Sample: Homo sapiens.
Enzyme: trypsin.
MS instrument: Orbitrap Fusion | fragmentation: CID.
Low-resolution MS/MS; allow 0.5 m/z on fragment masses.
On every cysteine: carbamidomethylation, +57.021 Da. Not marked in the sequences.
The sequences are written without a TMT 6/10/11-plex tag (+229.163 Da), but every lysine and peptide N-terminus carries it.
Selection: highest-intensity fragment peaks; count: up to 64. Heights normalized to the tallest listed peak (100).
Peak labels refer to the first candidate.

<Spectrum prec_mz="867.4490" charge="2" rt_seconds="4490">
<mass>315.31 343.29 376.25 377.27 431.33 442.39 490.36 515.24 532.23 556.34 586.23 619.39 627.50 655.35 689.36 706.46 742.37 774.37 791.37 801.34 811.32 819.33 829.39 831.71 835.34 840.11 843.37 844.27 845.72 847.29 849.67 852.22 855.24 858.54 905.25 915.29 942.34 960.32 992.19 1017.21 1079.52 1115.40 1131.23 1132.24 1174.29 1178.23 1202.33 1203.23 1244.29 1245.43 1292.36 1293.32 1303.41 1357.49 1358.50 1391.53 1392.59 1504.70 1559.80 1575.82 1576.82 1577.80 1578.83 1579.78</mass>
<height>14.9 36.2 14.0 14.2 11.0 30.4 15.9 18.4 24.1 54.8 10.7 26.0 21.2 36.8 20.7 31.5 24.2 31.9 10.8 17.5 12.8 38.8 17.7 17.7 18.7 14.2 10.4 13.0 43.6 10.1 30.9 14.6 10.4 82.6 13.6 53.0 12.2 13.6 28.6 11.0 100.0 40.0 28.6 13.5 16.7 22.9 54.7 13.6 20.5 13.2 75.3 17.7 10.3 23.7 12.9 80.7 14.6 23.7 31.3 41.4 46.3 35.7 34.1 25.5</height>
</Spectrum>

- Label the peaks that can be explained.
  532.23 [y_4+]; 774.37 [y_8+]; 905.25 [y_9+ +M]; 992.19 [y_10+ +S]; 1079.52 [y_11+ +S]; 1178.23 [y_12+ +V]; 1292.36 [y_13+ +N]; 1391.53 [y_14+ +V]; 343.29 [b_1+ +L]; 442.39 [b_2+ +V]; 556.34 [b_3+ +N]; 655.35 [b_4+ +V]; 742.37 [b_5+ +S]; 829.39 [b_6+ +S]; 960.32 [b_7+ +M]; 1559.80 [b_14+]; 515.24 [y_4-NH3+]; 586.23 [y_5-NH3+]; 811.32 [b_6-H2O+]; 942.34 [b_7-H2O+]; 315.31 [a_1+]; 627.50 [a_4+]; 801.34 [a_6+]; 858.54 [precursor-H2O++]; 1293.32 [y_13+ isotope]; 1392.59 [y_14+ isotope]

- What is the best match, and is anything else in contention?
  1) LVNVSSMGGGAPMER	very strong, 99%

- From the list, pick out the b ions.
  b1, b2, b3, b4, b5, b6, b7 and b14.

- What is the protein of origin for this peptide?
  17-beta-hydroxysteroid dehydrogenase type 2 (HSD17B2, P37059), residues 214 to 228.

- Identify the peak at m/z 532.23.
  m/z 532.23: y_4+, the last 4 residues (PMER), charge 1+.